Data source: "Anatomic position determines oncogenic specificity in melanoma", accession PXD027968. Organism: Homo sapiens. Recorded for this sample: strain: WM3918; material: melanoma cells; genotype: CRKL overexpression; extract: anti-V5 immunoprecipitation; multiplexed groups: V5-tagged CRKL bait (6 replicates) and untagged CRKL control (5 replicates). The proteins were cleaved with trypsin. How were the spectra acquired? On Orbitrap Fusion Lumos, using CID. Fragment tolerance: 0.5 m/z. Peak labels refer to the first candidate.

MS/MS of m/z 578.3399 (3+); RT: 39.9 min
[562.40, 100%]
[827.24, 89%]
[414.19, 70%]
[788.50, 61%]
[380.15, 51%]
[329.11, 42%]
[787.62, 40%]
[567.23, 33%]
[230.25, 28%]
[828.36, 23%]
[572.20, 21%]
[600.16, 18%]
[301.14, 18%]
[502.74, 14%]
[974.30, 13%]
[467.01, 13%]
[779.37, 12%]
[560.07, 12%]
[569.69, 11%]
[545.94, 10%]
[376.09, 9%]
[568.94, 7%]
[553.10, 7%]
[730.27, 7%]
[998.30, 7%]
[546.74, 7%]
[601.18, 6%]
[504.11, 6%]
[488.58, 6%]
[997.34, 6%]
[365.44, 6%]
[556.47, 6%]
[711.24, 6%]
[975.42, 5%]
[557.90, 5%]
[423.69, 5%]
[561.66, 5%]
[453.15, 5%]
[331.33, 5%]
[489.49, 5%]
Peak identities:
  376.09 y1+ +K(+229.16)
  600.16 y3+ +E(-18.01)L
  974.30 y7+
  380.15 b3++ +(+229.16)-K(+229.16)GD
  423.69 b4++ +S
  467.01 b5++ +S
  502.74 b6++ +A
  567.23 b7++ +E
  711.24 y4-H2O+
  572.20 parent-H2O+++
  601.18 y3+ M+1
  975.42 y7+ M+1
Top hit: (+229.16)-K(+229.16)GDSSAEE(-18.01)LK(+229.16)
Chance of being right: 0.85
PTMs: a TMT 6/10/11-plex tag on the N-terminus, a TMT 6/10/11-plex tag on K1, dehydration on E8 and a TMT 6/10/11-plex tag on K10
Chemical formula: C67[13C]12H132N15[15N]3O24
Theoretical neutral mass: 1731.9975 Da
Precursor error: +0.2 ppm
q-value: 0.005
Protein: Large ribosomal subunit protein eL13 (RPL13, P26373)
Location: 136-145
Precursor neutral mass: 1731.998 Da